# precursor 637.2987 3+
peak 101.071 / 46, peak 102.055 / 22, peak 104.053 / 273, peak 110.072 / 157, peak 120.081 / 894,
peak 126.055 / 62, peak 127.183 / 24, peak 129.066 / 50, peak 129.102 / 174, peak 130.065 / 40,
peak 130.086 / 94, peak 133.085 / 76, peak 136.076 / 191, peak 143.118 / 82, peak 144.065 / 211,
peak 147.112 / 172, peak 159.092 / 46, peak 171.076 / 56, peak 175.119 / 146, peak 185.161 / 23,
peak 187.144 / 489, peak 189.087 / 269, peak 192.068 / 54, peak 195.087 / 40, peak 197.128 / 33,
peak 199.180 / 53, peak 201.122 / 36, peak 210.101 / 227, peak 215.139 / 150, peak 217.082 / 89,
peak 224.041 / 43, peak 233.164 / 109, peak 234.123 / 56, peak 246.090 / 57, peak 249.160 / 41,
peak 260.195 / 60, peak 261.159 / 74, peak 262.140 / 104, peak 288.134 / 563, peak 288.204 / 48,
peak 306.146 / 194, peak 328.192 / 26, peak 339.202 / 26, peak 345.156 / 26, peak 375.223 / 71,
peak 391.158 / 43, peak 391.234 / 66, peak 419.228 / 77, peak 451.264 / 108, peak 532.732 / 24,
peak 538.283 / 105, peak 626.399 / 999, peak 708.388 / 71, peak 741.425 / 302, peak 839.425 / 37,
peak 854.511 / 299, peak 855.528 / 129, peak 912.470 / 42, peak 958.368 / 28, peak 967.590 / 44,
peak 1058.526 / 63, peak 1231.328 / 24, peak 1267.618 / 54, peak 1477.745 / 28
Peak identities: Imm-E (102.055) | Imm-M (104.053) | Imm-H (110.072) | y1-H2O+ (129.102) | y1-NH3+ (130.086) | Imm-Y (136.076) | y1+ (147.112) | Imm-W (159.092) | a2+ (189.087) | b2+ (217.082) | y2+ (262.140) | y3+ (375.223) | y4+ (538.283) | y6+ (708.388) | y7+ (839.425) | b8+ (958.368) | y10+ (1267.618)
Plausible peptides:
#1 DTMTGHWEIMGLYIDK: 98%
Mods: none; Molecular formula: C85H128N20O26S2; Mass error: -0.4 ppm; Matched intensity: 24%; Bond coverage: 9 of 15; From protein: Phosphopentomutase (drm, P46353); Residues: 86-101; Organism: Bacillus subtilis; Observed mass: 1908.874 Da; Order not shown by the fragments: D1-T2, M3-H6, W7-E8, G11-L12

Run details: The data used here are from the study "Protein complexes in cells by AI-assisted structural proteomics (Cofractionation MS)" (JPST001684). Organism of origin: Bacillus subtilis subsp. subtilis str. 168. Conditions of this sample: strain: 168. Digestion of the proteins employed trypsin. MS used: Q Exactive.